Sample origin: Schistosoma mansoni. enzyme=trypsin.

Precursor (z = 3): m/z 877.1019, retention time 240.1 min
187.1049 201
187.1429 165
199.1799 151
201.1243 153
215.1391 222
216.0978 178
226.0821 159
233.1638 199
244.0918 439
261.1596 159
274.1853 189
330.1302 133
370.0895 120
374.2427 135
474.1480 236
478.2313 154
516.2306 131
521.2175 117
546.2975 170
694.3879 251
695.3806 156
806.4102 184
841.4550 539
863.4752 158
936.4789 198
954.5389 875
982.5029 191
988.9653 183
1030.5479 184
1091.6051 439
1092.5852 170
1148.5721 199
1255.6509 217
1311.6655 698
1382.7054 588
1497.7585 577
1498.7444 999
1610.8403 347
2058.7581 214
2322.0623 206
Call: SVNEDDVFLIDAGYHLFVYIGSR [90%]
Modified residues: none
Monoisotopic mass: 2628.2860 Da
Precursor error: -0.8 ppm
Bond coverage: 9 of 22
Organism: Schistosoma mansoni
Precursor neutral mass: 2628.284 Da
Peak annotations:
694.39,y(6)
841.46,y(7)
954.54,y(8)
1091.61,y(9)
546.30,y(9)^2
1311.67,y(11)
1382.71,y(12)
1497.76,y(13)
1610.84,y(14)
187.10,b(2)
216.10,int(NE-CO)
226.08,int(NE-H2O)
233.16,int(FL-CO)
244.09,int(NE)
261.16,int(FL)
330.13,int(DDV)
374.24,int(FLI)
474.15,int(NEDD)